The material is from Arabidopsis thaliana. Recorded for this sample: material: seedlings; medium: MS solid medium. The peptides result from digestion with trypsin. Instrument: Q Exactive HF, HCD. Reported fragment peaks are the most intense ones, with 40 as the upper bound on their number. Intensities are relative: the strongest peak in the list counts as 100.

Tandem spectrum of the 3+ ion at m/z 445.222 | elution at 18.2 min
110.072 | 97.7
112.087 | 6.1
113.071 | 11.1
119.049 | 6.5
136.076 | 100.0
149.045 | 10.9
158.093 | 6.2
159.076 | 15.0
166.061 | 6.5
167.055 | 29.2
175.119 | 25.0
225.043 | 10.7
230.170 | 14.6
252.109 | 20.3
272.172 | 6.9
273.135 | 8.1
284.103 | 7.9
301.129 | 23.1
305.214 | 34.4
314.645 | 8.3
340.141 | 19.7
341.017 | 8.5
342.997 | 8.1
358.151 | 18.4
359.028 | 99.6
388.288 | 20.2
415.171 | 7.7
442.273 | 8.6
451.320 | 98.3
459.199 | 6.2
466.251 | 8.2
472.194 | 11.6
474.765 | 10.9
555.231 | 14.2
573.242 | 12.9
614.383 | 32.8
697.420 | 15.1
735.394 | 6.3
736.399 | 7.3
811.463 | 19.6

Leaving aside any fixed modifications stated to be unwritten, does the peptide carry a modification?
Yes, the peptide is modified: oxidation on M6 and a TMTpro tag on K8.

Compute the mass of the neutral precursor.
Subtract 1.00728 from the m/z and multiply the result by 3: 1332.644 Da.

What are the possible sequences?
TGYHNM(ox)YK(tmtpro) (high)

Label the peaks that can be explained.
110.072  immonium H
136.076  immonium Y
159.076  b2
252.109  int(HN)
273.135  int(YH-CO)
301.129  int(YH)
305.214  intact tag
358.151  int(GYH)
415.171  int(YHN)
451.320  y1
459.199  b4
472.194  int(GYHN)
555.231  b5-H2O
573.242  b5
614.383  y2
697.420  y3-CH4SO
811.463  y4-CH4SO

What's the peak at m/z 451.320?
The ion at m/z 451.320 is y1, corresponding to the last residue (K), charge 1+.

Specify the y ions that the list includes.
y1 and y2.